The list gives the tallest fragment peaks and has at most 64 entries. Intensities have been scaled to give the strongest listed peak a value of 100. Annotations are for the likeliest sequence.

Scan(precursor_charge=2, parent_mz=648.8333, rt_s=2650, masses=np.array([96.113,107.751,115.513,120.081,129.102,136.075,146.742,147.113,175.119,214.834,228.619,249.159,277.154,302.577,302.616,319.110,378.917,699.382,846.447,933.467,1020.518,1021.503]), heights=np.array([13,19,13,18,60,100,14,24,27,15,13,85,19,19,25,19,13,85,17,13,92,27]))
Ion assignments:
175.119 y1 +R
699.382 y6
846.447 y7 +F
933.467 y8 +S
1020.518 y9 +S
277.154 b2 +YL
249.159 a2
120.081 imm. F
136.075 imm. Y
Best candidate: YLSSFPVQAER, 99%
Modified residues: none
Formula: C59H89N15O18
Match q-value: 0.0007
Species: Aspergillus brasiliensis
Order not fixed by the main ion series: Y1-L2, P6-E10

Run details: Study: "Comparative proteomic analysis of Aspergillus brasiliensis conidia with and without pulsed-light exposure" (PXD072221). The sample was prepared from Aspergillus brasiliensis CBS 101740. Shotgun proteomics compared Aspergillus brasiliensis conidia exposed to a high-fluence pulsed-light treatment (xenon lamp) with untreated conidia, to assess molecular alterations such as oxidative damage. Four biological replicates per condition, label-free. Recorded for this sample: strain: CBS 101740; material: conidia; treatment: untreated control; dose: 0 J/cm2. Proteolysis: trypsin. Run on Q Exactive HF.